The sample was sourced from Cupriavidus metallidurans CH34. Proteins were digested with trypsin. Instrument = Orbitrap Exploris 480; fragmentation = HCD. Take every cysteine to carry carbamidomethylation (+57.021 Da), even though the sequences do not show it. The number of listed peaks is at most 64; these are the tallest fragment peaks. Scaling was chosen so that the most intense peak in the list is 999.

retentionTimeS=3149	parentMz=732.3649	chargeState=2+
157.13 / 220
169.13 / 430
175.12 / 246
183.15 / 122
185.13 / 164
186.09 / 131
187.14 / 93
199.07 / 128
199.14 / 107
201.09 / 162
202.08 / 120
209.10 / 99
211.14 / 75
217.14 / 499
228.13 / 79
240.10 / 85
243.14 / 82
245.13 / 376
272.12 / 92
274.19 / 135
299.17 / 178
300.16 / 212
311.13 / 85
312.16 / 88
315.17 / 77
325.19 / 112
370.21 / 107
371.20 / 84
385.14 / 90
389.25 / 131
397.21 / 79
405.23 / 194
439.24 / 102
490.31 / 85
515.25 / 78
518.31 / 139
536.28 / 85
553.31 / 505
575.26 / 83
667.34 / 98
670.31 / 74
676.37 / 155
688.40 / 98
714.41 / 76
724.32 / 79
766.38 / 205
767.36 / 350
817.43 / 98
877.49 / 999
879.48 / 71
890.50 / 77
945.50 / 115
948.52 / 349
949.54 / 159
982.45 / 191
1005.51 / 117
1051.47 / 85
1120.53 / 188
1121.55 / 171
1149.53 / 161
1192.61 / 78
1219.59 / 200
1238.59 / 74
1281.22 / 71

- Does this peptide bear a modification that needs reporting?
  Modifications to report: none.

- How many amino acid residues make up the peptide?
  Residues: 13.

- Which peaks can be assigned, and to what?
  [(217.14, "a_2"), (245.13, "b_2"), (1219.59, "y_11"), (1120.53, "y_10"), (389.25, "y_3"), (1005.51, "y_9"), (817.43, "y_7"), (688.40, "y_6")]

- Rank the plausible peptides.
  #1 LMVDGMEAEVNKK (confidence 0.99)

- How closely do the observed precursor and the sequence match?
  Theory gives m/z 732.3653; the error is then -0.5 ppm.